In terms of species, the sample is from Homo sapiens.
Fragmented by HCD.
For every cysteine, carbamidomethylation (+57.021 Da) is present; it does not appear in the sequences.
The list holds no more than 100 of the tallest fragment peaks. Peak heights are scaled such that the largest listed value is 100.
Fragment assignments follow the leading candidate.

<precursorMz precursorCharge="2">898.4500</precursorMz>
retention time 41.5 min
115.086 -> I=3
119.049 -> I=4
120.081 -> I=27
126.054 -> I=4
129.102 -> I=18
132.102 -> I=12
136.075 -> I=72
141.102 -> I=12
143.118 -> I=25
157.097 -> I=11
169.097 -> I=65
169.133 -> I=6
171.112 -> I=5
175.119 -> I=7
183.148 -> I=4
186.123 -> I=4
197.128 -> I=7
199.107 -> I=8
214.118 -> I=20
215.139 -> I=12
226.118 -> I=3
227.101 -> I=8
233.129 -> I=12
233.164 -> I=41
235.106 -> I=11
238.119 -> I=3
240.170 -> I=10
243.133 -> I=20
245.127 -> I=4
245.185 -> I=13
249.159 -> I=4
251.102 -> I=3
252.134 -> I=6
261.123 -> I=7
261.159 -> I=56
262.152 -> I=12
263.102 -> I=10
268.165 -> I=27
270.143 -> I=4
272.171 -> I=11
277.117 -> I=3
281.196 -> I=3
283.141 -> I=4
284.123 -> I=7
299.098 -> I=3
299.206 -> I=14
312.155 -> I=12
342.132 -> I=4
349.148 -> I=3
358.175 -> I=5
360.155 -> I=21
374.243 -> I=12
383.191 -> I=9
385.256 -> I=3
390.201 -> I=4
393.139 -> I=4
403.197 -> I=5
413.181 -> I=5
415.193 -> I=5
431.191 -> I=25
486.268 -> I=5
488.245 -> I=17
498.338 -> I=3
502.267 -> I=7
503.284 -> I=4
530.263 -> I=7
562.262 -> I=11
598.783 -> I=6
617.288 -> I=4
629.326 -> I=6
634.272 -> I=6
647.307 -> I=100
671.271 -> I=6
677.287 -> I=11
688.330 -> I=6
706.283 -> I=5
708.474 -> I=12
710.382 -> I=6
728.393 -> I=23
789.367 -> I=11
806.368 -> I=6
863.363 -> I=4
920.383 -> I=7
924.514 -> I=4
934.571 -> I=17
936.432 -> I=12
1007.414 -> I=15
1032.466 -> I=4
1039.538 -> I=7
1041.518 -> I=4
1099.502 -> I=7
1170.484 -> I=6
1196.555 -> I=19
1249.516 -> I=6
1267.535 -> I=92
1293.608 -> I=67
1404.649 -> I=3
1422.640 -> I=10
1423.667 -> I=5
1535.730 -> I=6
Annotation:
m/z 175.119: y1
m/z 262.152: y2
m/z 488.245: y4
m/z 617.288: y5
m/z 688.330: y6
m/z 789.367: y7
m/z 936.432: y8
m/z 1099.502: y9
m/z 1196.555: y10
m/z 598.783: y10^2
m/z 1293.608: y11
m/z 647.307: y11^2
m/z 1422.640: y12
m/z 1535.730: y13
m/z 261.159: b2
m/z 374.243: b3
m/z 503.284: b4
m/z 245.127: y2-NH3
m/z 1404.649: y12-H2O
m/z 233.164: a2
m/z 358.175: internal PPY
m/z 120.081: imm F
m/z 136.075: imm Y
First choice: FIIEPPYFTAEPESR, firm, 99%
Calculated mass: 1794.8829 Da | Share of listed intensity explained: 39% | Bond coverage: 12 of 14 | Protein: Protein sidekick-1 (SDK1, Q7Z5N4) | Organism: Homo sapiens | Measured neutral mass: 1794.885 Da | Order taken from the database: F1-I2, P12-E13